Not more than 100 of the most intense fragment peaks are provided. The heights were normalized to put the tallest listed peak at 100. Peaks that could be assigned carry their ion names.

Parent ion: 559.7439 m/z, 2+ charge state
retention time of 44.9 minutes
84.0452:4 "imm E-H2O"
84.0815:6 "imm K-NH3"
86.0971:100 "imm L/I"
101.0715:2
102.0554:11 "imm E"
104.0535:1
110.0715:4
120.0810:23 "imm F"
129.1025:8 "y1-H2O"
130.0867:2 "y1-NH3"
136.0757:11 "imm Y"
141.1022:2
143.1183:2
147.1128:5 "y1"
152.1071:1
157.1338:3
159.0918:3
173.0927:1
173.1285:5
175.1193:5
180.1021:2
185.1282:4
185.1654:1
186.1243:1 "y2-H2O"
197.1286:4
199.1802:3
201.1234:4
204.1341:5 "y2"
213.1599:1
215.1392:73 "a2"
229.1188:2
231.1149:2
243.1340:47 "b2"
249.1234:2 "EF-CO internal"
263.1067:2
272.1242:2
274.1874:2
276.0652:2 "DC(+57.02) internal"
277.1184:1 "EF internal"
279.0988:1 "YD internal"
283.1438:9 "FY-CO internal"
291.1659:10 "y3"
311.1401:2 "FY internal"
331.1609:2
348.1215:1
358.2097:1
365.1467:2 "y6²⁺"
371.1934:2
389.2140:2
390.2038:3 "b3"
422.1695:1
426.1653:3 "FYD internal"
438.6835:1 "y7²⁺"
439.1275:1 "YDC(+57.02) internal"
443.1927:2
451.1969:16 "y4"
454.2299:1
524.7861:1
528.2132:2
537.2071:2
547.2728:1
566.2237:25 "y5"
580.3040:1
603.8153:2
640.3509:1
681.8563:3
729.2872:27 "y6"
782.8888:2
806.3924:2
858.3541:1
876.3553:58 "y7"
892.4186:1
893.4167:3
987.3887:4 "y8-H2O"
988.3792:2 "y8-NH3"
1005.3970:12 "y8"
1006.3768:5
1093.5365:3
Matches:
1. LEFYDC(+57.02)SGK: 0.99
Elemental formula: C49H71N11O17S | Monoisotopic mass: 1117.4750 Da | Explained intensity: 83% | Cleavages seen: 8 of 8 | Neutral mass: 1117.473 Da | Order taken from the database: none

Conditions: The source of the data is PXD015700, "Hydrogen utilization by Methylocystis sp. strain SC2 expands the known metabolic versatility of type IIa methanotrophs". Biological source: Methylocystis hydrogenophila. Sample details: strain: SC2; material: cells. Cleavage enzyme: trypsin. Data were collected on Q Exactive.